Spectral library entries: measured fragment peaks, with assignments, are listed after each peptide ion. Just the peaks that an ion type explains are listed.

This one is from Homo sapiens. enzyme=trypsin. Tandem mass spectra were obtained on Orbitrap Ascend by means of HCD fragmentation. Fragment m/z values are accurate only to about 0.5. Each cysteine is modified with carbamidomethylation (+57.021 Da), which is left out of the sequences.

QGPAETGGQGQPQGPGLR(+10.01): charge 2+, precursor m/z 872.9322
185.1	5	y1
266.0	20	b3-17
298.2	13	y2
336.2	5	b4-18
337.1	22	b4-17
452.2	17	y4
465.1	9	b5-18
466.1	13	b5-17
509.3	21	y5
567.3	8	b6-17
680.2	9	b8-18
681.3	13	b8-17
734.4	100	y7
780.5	10	y16^2
826.3	13	b9
855.4	17	a10
862.6	8	y8
863.9	92	parent-18^2
866.4	8	b10-17
902.5	6	y9-17
919.5	43	y9
1030.4	6	y10-17
1047.6	10	y10
1104.6	13	y11
1161.7	48	y12
1262.6	69	y13
1391.7	12	y14
1462.7	8	y15
How sure: 0.99

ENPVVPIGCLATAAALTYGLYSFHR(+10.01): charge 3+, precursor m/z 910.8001
185.1	14	y1
244.1	15	b2
323.1	17	b3-18
341.1	13	b3
422.2	20	b4-18
440.2	28	b4
494.2	11	y13^3
539.2	22	b5
556.3	16	y4
719.4	18	y5
780.6	12	b16-18^2
826.8	10	y15^2
889.4	20	y7
1052.6	23	y8
1053.6	12	y8 13C
1096.6	100	y20^2
1146.6	12	y21^2
1153.6	33	y9
1266.7	20	y10
1337.7	26	y11
1408.7	14	y12
1479.7	17	y13
1580.8	24	y14
1581.7	11	y14 13C
1651.8	21	y15
How sure: 0.99